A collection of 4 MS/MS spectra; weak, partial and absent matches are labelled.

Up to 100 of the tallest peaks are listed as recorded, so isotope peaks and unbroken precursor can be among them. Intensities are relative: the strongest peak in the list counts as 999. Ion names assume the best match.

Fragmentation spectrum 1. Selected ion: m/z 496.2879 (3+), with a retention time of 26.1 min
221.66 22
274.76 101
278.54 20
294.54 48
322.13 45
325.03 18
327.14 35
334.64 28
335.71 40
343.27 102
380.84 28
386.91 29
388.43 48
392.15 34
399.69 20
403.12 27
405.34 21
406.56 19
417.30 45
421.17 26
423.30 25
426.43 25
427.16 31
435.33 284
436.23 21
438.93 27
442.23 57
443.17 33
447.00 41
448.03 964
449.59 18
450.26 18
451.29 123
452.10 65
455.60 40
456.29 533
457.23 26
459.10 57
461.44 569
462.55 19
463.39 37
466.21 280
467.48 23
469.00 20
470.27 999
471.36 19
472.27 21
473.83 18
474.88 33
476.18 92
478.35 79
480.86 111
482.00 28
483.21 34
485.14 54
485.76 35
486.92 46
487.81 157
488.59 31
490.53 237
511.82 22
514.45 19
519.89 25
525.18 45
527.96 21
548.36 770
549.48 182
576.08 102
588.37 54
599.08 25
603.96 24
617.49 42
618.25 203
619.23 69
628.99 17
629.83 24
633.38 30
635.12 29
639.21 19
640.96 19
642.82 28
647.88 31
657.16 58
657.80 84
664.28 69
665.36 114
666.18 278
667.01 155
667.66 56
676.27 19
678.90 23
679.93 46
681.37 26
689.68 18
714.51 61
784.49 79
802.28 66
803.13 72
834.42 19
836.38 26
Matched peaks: y2++ = 274.76, y3++ = 343.27, b1+ = 392.15, y5++ = 435.33, y1+ = 451.29, a2+ or b6-H2O++ = 461.44, b6++ = 470.27, p-H2O+++ = 490.53, y2+ = 548.36, y2+ iso1 = 549.48, b3+ = 618.25, b3+ iso1 = 619.23
Call: (tmtpro)-SPEPSHPK(tmtpro)
Reliability: medium

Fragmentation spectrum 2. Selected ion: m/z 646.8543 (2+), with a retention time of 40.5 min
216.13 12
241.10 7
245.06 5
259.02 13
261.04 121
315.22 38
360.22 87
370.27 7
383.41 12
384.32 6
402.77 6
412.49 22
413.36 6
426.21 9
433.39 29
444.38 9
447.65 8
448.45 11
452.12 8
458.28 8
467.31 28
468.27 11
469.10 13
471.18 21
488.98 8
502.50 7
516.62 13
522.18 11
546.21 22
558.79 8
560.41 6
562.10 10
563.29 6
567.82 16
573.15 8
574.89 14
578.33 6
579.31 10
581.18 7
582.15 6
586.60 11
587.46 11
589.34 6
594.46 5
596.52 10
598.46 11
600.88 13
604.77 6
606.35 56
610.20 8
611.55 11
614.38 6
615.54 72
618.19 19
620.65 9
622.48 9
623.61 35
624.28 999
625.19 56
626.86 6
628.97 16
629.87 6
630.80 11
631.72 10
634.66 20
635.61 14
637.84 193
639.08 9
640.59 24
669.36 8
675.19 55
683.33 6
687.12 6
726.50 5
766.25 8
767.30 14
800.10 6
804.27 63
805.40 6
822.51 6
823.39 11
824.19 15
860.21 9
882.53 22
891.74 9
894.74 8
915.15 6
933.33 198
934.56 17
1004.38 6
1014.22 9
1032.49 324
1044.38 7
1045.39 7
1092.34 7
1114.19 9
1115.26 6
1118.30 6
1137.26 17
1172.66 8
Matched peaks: no ion series assigned
Call: unassigned

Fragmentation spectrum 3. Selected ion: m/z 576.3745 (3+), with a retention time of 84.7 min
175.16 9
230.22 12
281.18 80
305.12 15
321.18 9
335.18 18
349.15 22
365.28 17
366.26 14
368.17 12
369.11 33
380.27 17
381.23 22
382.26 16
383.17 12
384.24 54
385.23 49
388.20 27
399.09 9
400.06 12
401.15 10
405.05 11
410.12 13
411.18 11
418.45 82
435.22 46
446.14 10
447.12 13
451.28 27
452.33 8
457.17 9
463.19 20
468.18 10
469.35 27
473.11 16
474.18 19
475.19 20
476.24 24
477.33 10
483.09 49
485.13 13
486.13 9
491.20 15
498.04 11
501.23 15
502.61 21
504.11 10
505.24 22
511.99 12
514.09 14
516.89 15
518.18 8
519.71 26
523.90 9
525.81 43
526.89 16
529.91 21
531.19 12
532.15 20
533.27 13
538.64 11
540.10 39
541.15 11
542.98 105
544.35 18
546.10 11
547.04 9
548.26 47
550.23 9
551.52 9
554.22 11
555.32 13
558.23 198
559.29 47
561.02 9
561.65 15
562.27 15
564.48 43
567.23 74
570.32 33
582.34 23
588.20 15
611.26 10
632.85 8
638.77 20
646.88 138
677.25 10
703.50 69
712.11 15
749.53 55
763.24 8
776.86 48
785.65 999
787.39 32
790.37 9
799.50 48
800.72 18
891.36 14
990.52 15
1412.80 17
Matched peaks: b2++ or y3-NH3+ = 418.45, y3+ = 435.22, b3++ = 469.35, b4++ = 525.81, y4+ = 564.48, b5++ = 582.34, b6++ = 646.88, b7++ = 703.50, b8++ = 776.86
Call: (tmtpro)-K(tmtpro)VTILELFR
Reliability: fairly high
Calculated mass: 1726.1002 Da
Mass error: +0.8 ppm
Matched intensity: 15%
Backbone bonds with an ion: 6 of 8
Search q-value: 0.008
Protein: Solute carrier family 2, facilitated glucose transporter member 1 (SLC2A1, P11166)
Stretches of unproven order: K1-T3

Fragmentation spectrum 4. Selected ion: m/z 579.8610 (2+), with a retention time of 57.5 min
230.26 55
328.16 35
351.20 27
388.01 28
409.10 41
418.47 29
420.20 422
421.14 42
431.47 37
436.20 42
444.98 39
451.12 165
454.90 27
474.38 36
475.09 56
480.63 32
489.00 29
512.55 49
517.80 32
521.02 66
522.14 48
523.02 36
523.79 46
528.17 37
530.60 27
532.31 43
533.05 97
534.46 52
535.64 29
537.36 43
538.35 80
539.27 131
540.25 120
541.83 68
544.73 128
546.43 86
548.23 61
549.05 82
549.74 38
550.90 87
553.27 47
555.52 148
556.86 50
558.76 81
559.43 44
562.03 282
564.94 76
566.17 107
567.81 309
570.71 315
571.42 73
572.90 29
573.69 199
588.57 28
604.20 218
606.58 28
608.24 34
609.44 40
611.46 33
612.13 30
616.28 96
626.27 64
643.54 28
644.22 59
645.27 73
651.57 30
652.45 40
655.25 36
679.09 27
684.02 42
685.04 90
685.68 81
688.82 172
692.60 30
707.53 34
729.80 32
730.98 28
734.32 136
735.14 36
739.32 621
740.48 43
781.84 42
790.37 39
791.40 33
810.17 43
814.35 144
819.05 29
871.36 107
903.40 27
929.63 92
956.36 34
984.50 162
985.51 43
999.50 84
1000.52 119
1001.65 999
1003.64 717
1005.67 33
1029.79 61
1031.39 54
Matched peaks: b1+ = 420.20, b1+ iso1 = 421.14, b2+ = 533.05, p-H2O++ = 570.71, b3+ = 604.20, y6+ = 626.27, y7+ = 739.32, y7+ iso1 = 740.48, b5+ = 814.35, b6+ = 871.36, b7+ = 984.50, b7+ iso1 = 985.51
Call: (tmtpro)-DLAPIGIR
Reliability: fairly high
Calculated mass: 1157.7093 Da
Mass error: -1.6 ppm
Matched intensity: 24%
Backbone bonds with an ion: 6 of 7
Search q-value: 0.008
Protein: 3-hydroxyacyl-CoA dehydrogenase type-2 (HSD17B10, Q99714)
Stretches of unproven order: P4-I5

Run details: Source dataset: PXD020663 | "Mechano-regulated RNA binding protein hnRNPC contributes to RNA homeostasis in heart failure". Organism of origin: Homo sapiens. The study asks how extracellular matrix remodelling in heart failure changes the RNA-binding protein hnRNPC, its localisation to the sarcomeric Z-disk, and alternative splicing. The proteomics part uses hnRNPC immunoprecipitation and TMT-labelled quantitative proteomics. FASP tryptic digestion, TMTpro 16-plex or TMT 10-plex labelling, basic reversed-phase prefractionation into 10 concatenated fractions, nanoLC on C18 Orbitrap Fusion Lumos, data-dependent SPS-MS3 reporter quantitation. Proteins were cut into peptides with trypsin. The instrument was Orbitrap Fusion Lumos, and the fragmentation method was CID. Fragment m/z values are accurate only to about 0.5.